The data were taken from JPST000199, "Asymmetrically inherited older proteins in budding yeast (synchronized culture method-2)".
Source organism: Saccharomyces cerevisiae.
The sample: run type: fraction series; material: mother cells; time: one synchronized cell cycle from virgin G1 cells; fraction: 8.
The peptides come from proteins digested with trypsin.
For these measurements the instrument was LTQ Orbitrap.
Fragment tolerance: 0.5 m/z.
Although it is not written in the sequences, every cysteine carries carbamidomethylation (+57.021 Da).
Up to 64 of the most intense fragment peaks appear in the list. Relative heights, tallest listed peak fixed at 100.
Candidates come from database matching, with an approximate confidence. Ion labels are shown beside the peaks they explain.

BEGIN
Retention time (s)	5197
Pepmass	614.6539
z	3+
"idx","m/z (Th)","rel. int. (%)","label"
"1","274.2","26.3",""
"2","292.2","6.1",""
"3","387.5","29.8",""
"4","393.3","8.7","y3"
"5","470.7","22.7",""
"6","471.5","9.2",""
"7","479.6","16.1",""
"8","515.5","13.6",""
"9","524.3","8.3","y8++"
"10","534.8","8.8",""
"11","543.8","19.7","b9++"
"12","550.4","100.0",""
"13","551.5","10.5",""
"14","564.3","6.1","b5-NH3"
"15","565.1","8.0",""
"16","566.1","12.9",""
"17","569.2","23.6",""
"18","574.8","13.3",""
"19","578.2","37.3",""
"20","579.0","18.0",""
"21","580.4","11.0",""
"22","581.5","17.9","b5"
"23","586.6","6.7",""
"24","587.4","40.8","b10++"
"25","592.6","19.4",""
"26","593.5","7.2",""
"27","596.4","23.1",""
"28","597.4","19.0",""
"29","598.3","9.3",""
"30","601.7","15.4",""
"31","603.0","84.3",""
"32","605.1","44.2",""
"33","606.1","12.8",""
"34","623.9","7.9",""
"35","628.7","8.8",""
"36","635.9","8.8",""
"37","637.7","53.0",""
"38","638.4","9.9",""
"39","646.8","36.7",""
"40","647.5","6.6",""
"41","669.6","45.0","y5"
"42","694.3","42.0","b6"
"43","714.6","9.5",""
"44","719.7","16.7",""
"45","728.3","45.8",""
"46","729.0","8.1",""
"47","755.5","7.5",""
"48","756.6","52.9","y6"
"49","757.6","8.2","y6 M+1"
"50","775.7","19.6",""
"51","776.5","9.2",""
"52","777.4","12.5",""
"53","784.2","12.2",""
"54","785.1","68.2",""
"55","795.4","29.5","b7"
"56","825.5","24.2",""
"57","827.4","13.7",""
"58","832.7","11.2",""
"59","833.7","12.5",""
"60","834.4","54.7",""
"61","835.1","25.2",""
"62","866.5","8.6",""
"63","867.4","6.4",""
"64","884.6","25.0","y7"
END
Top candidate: NHDDVITYQSLYIVR[+6.0201] (near certain, 99%)
Mods: a heavy SILAC label on R15
Chemical formula: C76[13C]6H126N22O26
Error: -0.9 ppm
Intensity explained: 22%
Cleavages seen: 7 of 14
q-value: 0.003
From protein: Protein transport protein SEC24 (SEC24, P40482)
Residues: 861-875
Species: Saccharomyces cerevisiae
Residues whose order the peaks leave open: N1-V5, L11-Y12, I13-R15